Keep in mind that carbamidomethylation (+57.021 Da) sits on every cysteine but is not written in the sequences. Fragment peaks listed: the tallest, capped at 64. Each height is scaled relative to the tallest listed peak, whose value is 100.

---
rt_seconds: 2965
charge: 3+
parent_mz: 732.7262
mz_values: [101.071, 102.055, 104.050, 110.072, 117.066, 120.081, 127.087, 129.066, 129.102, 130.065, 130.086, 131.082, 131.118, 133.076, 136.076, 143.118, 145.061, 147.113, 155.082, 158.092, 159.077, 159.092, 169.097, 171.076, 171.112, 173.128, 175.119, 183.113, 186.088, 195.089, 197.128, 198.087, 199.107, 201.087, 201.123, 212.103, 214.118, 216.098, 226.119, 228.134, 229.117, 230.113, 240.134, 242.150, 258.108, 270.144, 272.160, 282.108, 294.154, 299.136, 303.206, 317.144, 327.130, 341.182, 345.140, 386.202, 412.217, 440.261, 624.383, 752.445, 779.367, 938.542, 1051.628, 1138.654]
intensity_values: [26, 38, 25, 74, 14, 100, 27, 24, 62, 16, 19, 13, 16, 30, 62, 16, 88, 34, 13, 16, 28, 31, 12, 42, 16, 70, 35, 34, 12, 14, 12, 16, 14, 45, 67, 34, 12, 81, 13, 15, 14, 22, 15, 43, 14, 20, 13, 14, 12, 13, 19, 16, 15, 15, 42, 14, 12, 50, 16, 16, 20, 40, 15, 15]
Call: SGAEVTVASAANSLSVQALHGVK (prob. 0.99)
Modifications: none | Chemical formula: C93H158N28O33 | Calculated monoisotopic mass: 2195.1546 Da | Intensity explained: 45% | Bonds covered: 11 of 22 | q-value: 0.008
Peak identities:
145.06,b2
216.10,b3
110.07,immonium H
129.10,y1-H2O
440.26,y4
345.14,b4
938.54,y9
102.06,immonium E
147.11,y1
212.10,internal-ASA-H2O
101.07,immonium Q
230.11,internal-ASA
130.09,y1-NH3
303.21,y3
752.45,y7
198.09,b3-H2O
317.14,a4
624.38,y6
1051.63,y10
327.13,b4-H2O
1138.65,y11
117.07,a2
386.20,internal-ANSL
258.11,internal-GAE
272.16,internal-TVA
294.15,internal-HGV

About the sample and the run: Cleaved with trypsin. MS2 fragmentation method: HCD.